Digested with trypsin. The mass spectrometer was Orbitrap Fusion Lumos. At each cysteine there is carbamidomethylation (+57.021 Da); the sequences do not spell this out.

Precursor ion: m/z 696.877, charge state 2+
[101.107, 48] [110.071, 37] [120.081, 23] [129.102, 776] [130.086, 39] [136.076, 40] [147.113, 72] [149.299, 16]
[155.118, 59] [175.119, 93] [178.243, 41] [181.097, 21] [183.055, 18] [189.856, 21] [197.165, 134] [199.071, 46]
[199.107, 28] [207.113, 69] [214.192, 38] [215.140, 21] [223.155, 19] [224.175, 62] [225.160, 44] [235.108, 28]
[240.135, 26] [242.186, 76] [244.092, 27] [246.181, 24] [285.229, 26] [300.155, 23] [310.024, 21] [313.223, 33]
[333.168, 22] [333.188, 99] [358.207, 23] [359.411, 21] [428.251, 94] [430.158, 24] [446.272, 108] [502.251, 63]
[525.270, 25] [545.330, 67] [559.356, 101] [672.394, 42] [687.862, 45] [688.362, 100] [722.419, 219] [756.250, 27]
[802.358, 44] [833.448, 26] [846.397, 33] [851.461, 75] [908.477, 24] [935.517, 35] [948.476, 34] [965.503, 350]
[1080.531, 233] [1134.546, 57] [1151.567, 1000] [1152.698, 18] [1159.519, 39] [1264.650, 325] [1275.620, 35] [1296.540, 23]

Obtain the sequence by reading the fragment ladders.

Neutral mass 1391.739 Da (precursor m/z 696.877, 2+).

The y series is read from the C-terminus and starts from water plus a proton (19.018):
y1 175.119: +156.101 = R
y3 333.188: +158.069 = a gap that may be A + S, or G + T (this step gives no order)
y4 446.272: +113.084 = L/I
y5 559.356: +113.084 = L/I
y6 722.419: +163.063 = Y
y7 851.461: +129.042 = E
y8 965.503: +114.042 = N
y9 1080.531: +115.028 = D
y10 1151.567: +71.036 = A
y11 1264.650: +113.083 = L/I
Gap from the last y ion to MH+: 128.10 = K

The b series is read from the N-terminus and starts from a proton (1.007):
b2 242.186: +241.179 = a gap that may be K + L/I (this step gives no order)
b3 313.223: +71.037 = A
b4 428.251: +115.028 = D

From these steps alone: KLADNEYLL{158.069}R. Read L as L or I.

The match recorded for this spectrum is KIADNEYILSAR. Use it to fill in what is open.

SA accounts for the 158.069 gap (calc. 158.069).
Total: 1391.741 Da calculated, 1391.739 Da from the precursor.

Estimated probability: 99%
Peak labels: {"y1+": 175.119, "y3+": 333.188, "y4+": 446.272, "y5+": 559.356, "y6+": 722.419, "y7+": 851.461, "y8+": 965.503, "y9+": 1080.531, "y10+": 1151.567, "y11+": 1264.650, "b2+": 242.186, "b3+": 313.223, "b4+": 428.251, "y7-H2O+": 833.448, "y8-NH3+": 948.476, "y10-NH3+": 1134.546, "b2-H2O+": 224.175, "b2-NH3+": 225.160, "b5-NH3+": 525.270, "a1+": 101.107, "a2+": 214.192, "a3+": 285.229, "prec-NH3++": 688.362, "internal-NE": 244.092, "internal-IAD": 300.155, "internal-ADNE": 430.158, "imm(Y)": 136.076}